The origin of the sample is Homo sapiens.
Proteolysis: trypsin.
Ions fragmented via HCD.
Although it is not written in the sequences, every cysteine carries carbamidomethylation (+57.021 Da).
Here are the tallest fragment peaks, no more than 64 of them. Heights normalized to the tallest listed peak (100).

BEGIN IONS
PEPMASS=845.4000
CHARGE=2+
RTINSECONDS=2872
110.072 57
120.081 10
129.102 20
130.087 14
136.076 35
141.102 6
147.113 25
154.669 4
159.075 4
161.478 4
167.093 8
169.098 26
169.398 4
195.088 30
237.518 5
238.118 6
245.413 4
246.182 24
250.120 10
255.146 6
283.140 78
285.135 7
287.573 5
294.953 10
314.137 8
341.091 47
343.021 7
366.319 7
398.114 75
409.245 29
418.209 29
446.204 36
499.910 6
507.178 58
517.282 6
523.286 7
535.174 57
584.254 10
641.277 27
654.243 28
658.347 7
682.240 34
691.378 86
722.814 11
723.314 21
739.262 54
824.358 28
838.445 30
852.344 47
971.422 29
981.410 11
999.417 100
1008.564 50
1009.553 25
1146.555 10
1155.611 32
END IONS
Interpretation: [Carbamyl]-CHGHFGLFPANYVK
Confidence in the match: confident
Competing matches: none in contention
Molecular formula: C78H108N22O19S
Cleavages seen: 9 of 13
Protein's organism: Homo sapiens
Precursor neutral mass: 1688.785 Da
Residues the ladder does not order: C1-H4, P9-A10
Fragment matches: b8+ 999.417, y6+ 691.378, internal PAN 283.140, b4+ 535.174, H immonium 110.072, b6+ 739.262, y9+ 1008.564, b7+ 852.344, internal PANY 446.204, Y immonium 136.076, b5+ 682.240, y10+ 1155.611, internal HG 195.088, y7+ 838.445, a8+ 971.422, y3+ 409.245, a7+ 824.358, b11++ 641.277, internal PA 169.098, y1+ 147.113, y2+ 246.182, y1-H2O+ 129.102, y1-NH3+ 130.087, b12++ 722.814, b8-H2O+ 981.410, b10++ 584.254, F immonium 120.081, internal HG-CO 167.093, internal HF 285.135, y4+ 523.286, internal PA-CO 141.102